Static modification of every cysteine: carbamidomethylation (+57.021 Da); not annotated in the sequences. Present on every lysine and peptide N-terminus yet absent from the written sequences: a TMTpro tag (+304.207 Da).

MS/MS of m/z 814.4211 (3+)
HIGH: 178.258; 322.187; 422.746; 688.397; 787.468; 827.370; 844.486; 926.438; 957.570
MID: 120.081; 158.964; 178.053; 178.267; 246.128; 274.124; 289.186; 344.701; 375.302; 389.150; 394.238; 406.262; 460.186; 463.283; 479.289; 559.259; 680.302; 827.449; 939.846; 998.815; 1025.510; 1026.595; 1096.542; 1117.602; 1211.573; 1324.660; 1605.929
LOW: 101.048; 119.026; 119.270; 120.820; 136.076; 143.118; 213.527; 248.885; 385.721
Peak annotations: immonium F (120.081); internal-LC-CO (246.128); internal-LC (274.124); y2 (322.187); internal-CLD (389.150); b1 (406.262); internal-CLDA (460.186); b2 (463.283); y6 (680.302); b4 (688.397); b5 (787.468); y7 (827.370); b6 (844.486); y8 (926.438); b7 (957.570); y9 (1025.510); y10 (1096.542); b8 (1117.602); y11 (1211.573); y12 (1324.660)
Top hit: TGPQVGLCLDAVVFGGEDFR, 99%
Modifications: only the fixed ones; Intensity explained: 65%; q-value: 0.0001; Precursor neutral mass: 2440.241 Da; Stretches of unproven order: P3-Q4, G15-D18, F19-R20

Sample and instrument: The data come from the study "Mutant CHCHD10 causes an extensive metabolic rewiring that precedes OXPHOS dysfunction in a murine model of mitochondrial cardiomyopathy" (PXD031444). Sample origin: Mus musculus. Conditions of this sample: material: heart. Protease for the digest: trypsin. The fragmentation method was HCD, and the measurements were made on Orbitrap Fusion Lumos.